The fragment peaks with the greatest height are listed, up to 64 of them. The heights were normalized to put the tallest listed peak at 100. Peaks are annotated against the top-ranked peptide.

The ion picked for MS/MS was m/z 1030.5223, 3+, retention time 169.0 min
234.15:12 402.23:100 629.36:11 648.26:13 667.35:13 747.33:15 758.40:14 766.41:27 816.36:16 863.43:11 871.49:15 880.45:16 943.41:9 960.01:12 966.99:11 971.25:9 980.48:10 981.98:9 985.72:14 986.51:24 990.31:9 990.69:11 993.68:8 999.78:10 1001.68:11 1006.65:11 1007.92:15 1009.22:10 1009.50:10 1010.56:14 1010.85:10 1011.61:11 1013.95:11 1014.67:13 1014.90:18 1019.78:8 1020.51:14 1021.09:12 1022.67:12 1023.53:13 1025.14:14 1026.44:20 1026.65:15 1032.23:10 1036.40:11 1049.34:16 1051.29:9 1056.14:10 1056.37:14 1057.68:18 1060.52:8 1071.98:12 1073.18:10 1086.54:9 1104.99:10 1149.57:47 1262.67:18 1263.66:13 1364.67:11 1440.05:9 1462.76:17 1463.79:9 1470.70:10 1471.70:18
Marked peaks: 234.15 = y2 | 402.23 = y4 | 629.36 = y6 | 758.40 = y7 | 871.49 = y8 | 986.51 = y9 | 1149.57 = y10 | 1262.67 = y11 | 1462.76 = y13 | 667.35 = b6 | 766.41 = b7 | 880.45 = b8 | 863.43 = b8-NH3 | 648.26 = int(PESGYN)
Matches: {"VYGSFLVNPESGYNVSLLYDLENLPASK at M+1": "low", "VYGSFLVNPESGYN(deam)VSLLYDLENLPASK": "low"}
Protein's organism: Homo sapiens
Precursor neutral mass: 3088.545 Da (M+1 peak)

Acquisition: The biological source of the sample is Homo sapiens. The sample: material: cell lysate tryptic digest; method: 1D RP UHPLC-MS/MS, 180 min gradient. Digestion of the proteins employed trypsin. Peptide fragmentation: HCD.